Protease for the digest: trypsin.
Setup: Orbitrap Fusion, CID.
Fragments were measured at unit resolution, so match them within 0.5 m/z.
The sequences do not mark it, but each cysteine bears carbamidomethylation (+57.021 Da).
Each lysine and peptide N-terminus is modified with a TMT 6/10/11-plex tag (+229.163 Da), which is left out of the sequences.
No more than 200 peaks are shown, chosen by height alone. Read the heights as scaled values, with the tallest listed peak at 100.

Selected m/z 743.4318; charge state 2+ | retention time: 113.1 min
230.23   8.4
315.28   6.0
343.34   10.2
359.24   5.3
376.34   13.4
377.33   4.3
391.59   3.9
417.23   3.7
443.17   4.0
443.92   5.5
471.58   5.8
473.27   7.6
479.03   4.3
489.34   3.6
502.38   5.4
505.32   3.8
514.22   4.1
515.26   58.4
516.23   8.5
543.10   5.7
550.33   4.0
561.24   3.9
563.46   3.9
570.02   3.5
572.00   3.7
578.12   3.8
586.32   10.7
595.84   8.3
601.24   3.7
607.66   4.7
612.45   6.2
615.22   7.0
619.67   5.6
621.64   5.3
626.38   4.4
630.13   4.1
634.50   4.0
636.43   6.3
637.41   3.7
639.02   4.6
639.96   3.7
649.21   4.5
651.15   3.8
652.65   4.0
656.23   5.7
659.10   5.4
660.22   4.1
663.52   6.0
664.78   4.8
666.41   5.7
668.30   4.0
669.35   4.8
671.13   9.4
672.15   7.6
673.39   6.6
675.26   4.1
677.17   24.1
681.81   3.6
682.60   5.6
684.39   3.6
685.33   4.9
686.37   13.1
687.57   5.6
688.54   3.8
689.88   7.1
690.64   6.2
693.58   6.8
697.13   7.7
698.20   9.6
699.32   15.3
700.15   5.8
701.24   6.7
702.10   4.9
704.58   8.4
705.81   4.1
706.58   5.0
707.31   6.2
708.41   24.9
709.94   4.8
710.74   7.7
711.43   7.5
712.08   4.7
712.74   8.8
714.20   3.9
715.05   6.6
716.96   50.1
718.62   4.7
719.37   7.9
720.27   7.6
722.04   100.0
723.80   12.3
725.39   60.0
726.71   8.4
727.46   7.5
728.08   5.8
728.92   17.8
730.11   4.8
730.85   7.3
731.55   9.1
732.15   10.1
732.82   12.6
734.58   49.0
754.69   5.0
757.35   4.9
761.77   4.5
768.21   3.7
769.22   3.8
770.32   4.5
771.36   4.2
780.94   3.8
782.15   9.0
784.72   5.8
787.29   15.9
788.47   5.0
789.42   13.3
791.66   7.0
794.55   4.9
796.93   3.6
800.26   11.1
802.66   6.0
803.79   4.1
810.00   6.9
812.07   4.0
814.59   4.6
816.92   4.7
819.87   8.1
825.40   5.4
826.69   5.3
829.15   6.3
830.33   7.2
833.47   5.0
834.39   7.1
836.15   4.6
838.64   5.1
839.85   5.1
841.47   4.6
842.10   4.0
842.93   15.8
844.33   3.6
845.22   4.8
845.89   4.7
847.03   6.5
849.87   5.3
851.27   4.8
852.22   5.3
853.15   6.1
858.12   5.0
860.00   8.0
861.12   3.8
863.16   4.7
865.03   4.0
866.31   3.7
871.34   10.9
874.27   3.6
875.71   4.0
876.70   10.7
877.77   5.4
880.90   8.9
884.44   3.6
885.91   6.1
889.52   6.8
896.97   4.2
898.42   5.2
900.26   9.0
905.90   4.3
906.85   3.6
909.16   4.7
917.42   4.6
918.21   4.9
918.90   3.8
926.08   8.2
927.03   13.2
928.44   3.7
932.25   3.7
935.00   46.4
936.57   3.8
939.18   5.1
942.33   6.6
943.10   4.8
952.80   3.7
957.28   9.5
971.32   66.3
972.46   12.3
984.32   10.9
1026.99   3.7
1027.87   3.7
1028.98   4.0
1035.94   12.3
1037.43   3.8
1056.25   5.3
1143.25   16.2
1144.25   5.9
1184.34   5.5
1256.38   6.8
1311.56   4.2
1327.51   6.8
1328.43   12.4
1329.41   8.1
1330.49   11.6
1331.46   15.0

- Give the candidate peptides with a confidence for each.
  LGDAITALQQAR 0.99

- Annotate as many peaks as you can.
  m/z 615.22: y5
m/z 686.37: y6
m/z 787.29: y7
m/z 900.26: y8
m/z 971.32: y9
m/z 343.34: b1
m/z 515.26: b3
m/z 586.32: b4
m/z 699.32: b5
m/z 800.26: b6
m/z 871.34: b7
m/z 984.32: b8
m/z 1311.56: b11
m/z 734.58: parent-H2O^2+
m/z 516.23: b3 M+1
m/z 687.57: y6 M+1
m/z 700.15: b5 M+1
m/z 788.47: y7 M+1
m/z 972.46: y9 M+1

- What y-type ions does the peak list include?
  y5, y6, y7, y8 and y9.

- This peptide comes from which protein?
  Tetratricopeptide repeat protein 21B (TTC21B, Q7Z4L5), residues 847 to 858.

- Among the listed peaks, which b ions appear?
  b1, b3, b4, b5, b6, b7, b8 and b11.

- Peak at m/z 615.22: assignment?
  m/z 615.22 is labelled y5, which refers to the last 5 residues (LQQAR), charge 1+.